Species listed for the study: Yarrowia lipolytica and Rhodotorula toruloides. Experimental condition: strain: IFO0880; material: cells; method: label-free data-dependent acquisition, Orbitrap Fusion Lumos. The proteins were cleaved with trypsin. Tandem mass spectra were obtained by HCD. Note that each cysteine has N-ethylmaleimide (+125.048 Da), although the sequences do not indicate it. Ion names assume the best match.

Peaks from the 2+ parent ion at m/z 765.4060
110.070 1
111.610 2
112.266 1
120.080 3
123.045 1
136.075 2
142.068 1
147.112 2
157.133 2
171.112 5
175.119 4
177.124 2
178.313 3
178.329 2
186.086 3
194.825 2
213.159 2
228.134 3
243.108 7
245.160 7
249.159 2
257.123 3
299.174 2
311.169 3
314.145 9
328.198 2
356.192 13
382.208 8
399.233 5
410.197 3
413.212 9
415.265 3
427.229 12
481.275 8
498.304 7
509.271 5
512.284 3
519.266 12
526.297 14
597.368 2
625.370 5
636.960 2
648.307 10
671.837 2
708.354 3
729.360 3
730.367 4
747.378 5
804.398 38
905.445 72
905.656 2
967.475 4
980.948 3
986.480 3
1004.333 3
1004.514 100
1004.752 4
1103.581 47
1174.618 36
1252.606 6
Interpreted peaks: {"175.12": "y(1)", "519.27": "y(4)", "648.31": "y(5)", "747.38": "y(6)", "804.40": "y(7)", "905.45": "y(8)", "1004.51": "y(9)", "1103.58": "y(10)", "1174.62": "y(11)", "171.11": "b(2)", "228.13": "b(3)", "356.19": "b(4)", "427.23": "b(5)", "526.30": "b(6)", "625.37": "b(7)", "729.36": "y(6)-H2O", "671.84": "y(13)-NH3^2", "509.27": "b(6)-NH3", "328.20": "a(4)", "399.23": "a(5)", "498.30": "a(6)", "597.37": "a(7)", "186.09": "internal-GQ", "243.11": "internal-GGQ", "257.12": "internal-GQA", "314.15": "internal-GGQA"}
Call: LGGQAVVTGVEGTWR - almost certain
Mods: none
Formula: C67H108N20O21
Error: -1.5 ppm
Cleavages seen: 11 of 14
Residues whose order the peaks leave open: L1-G2, G12-W14